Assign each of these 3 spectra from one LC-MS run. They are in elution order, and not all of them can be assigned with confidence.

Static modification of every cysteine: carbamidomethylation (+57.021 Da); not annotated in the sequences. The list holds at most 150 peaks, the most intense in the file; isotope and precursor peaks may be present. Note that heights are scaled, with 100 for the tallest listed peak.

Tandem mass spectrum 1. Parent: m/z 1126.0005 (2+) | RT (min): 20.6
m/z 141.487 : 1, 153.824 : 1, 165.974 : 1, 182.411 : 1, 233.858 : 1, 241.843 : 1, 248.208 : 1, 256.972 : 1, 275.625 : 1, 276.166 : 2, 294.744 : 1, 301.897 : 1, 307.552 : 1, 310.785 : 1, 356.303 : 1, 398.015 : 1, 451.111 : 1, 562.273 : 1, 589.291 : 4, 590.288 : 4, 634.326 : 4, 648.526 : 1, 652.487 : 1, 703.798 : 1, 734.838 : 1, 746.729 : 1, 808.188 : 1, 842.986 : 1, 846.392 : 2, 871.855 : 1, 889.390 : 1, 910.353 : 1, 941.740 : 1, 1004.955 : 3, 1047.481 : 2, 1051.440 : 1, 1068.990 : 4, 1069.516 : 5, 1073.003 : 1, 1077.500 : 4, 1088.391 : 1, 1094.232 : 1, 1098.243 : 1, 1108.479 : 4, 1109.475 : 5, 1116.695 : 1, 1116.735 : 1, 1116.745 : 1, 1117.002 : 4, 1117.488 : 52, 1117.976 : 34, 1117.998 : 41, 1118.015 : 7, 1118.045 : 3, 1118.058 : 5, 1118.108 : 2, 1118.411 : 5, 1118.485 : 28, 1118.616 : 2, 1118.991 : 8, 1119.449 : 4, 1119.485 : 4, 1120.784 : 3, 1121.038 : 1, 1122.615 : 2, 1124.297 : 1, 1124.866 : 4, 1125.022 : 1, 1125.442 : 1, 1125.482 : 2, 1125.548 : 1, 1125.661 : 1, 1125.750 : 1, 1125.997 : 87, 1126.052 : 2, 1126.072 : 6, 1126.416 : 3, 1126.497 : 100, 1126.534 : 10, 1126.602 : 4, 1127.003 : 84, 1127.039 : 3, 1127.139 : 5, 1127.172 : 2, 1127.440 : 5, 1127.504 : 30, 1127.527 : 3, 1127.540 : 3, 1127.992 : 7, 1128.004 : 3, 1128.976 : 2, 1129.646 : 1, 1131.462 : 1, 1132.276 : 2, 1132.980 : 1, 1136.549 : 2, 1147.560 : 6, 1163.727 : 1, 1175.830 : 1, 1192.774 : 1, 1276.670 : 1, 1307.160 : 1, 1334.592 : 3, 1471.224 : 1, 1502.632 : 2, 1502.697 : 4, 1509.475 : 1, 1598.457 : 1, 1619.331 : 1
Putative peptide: QDKPLS[Phospho]PAGSSQEAADTPDTR
Confidence: 90%
Calculated monoisotopic mass: 2249.9801 Da
Protein match: Probable splicing factor YJU2B (YJU2B, P13994)
Residues: 357-377
Order not shown by the fragments: Q1-S6, G9-D16, T17-D19, T20-R21
Annotation: 276.166 is y2; 589.291 is y5; 846.392 is b7; 1117.002 is p-H2O²⁺; 1117.488 is p-NH3²⁺; 1117.998 is p-NH3²⁺ iso1; 1131.462 is b11-NH3; 1334.592 is y13; 1502.697 is y15

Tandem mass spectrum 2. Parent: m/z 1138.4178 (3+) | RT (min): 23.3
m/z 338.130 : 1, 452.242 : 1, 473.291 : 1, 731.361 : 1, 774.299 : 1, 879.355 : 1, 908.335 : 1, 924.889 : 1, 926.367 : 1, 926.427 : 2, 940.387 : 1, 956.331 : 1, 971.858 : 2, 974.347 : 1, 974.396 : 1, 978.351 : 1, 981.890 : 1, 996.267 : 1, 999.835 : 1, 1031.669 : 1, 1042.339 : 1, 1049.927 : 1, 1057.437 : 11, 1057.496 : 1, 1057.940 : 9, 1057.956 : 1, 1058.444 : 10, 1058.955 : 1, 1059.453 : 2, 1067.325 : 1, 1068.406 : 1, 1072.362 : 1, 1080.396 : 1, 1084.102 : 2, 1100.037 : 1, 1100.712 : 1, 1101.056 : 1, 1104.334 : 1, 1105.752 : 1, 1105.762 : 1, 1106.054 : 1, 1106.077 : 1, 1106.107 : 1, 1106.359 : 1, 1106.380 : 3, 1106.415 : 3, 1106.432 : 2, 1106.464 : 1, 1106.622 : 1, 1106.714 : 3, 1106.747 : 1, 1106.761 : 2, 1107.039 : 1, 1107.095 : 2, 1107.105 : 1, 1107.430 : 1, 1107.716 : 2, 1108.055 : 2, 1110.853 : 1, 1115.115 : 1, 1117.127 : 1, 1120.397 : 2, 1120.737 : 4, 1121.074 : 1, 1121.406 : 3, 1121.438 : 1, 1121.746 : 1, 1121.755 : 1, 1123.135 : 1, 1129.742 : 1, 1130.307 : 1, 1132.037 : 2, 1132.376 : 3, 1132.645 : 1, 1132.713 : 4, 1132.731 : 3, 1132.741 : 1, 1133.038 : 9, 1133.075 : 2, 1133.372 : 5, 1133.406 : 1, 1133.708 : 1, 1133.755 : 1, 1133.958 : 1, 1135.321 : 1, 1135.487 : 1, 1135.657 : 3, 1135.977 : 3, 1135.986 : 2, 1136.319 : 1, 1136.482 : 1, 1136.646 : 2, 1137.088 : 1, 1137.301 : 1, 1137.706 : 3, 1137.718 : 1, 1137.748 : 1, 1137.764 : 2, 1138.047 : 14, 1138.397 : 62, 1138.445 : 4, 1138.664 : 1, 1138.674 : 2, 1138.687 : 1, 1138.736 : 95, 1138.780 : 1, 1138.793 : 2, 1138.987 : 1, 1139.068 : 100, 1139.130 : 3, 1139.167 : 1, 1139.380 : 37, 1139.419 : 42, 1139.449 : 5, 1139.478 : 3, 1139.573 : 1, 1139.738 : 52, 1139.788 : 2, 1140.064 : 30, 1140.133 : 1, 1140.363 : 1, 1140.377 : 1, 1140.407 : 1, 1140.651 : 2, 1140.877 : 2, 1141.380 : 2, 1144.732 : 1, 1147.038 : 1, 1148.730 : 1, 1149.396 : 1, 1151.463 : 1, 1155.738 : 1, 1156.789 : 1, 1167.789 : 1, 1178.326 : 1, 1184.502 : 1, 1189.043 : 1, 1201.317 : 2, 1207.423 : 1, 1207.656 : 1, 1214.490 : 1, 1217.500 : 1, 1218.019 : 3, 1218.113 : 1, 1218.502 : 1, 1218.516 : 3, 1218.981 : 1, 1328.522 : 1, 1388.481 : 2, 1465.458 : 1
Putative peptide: GYNHGQGSYSYSNSYNSPGGGGGSDY[Phospho]NY[Phospho]ESK
Confidence: 10%
Competing matches: GYNHGQGSYSYSNSYNSPGGGGGS[Phospho]DY[Phospho]NYESK (5%); GYNHGQGSYSYSNSYNS[Phospho]PGGGGGS[Phospho]DYNYESK (5%); GYNHGQGSYSYSNSYNSPGGGGGSDY[Phospho]NYES[Phospho]K (5%); something else (75%)
Same sequence; the site is what is uncertain.
Annotation for the first candidate: 956.331 is y17²⁺; 999.835 is y18²⁺; 1105.752 is p-H3PO4³⁺; 1106.077 is p-H3PO4³⁺ iso1; 1132.741 is p-NH3³⁺; 1133.075 is p-NH3³⁺ iso1; 1133.406 is p-NH3³⁺ iso2; 1214.490 is b11

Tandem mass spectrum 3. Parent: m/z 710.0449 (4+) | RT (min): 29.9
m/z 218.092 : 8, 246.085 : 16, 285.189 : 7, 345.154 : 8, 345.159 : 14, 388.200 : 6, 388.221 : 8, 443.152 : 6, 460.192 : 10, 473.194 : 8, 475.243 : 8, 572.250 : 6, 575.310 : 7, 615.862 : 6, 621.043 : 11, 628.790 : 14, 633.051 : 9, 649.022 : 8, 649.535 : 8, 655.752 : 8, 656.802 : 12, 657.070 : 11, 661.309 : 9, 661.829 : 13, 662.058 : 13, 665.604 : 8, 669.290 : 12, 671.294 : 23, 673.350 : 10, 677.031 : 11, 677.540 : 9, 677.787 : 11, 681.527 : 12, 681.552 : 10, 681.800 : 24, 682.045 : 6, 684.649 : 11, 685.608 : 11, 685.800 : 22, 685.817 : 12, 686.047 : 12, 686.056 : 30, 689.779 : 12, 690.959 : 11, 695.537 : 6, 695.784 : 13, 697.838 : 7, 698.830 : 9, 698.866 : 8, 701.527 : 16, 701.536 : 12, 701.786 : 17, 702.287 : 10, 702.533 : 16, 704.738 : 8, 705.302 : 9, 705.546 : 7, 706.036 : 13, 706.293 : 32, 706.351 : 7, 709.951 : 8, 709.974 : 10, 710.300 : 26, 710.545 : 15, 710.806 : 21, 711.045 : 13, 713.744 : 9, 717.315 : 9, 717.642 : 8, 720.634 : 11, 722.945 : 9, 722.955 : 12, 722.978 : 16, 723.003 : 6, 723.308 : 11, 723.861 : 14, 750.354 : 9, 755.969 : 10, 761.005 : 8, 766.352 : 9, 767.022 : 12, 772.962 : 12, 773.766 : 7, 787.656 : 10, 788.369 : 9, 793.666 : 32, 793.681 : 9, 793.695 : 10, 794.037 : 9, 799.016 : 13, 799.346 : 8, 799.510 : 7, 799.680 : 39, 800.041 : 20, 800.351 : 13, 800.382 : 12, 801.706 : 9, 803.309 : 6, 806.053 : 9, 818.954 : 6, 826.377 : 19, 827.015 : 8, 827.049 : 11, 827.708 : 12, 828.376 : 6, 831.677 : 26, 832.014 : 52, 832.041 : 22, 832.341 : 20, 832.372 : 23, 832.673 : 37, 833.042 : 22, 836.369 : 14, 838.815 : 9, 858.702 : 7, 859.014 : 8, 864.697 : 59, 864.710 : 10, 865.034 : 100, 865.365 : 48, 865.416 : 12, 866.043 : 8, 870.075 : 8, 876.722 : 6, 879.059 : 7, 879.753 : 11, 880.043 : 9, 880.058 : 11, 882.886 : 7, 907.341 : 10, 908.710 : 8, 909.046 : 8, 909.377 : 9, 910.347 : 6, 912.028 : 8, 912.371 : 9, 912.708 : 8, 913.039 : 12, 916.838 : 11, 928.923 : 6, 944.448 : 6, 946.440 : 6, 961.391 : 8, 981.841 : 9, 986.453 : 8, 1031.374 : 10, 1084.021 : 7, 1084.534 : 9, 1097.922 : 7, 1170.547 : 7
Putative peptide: NMVDLVNTHHLHS[Phospho]SS[Phospho]DDEDDRLK
Confidence: 35%
Competing matches: NMVDLVNTHHLHS[Phospho]S[Phospho]SDDEDDRLK (30%); NMVDLVNTHHLHSS[Phospho]S[Phospho]DDEDDRLK (20%)
Same sequence; the site is what is uncertain.
Protein match: Serine/threonine-protein phosphatase 6 regulatory subunit 1 (PPP6R1, Q9UPN7)
Residues: 517-539
Annotation for the first candidate: 345.159 is b3; 388.200 is y6²⁺; 697.838 is b12-NH3²⁺; 704.738 is y11-H2O²⁺; 705.546 is p-H2O⁴⁺; 706.351 is b12²⁺; 713.744 is y11²⁺; 773.766 is y12-NH3²⁺; 831.677 is y20³⁺; 832.014 is y20³⁺ iso1; 838.815 is y13²⁺; 864.697 is y21³⁺; 865.034 is y21³⁺ iso1; 865.365 is y21³⁺ iso2; 907.341 is y14²⁺

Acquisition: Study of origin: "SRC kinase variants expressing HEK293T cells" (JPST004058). The sample is from Homo sapiens. Sample conditions: strain: HEK293T; material: cell lysate; extract: TiO2 phosphopeptide enrichment. Peptides were generated by digestion with trypsin.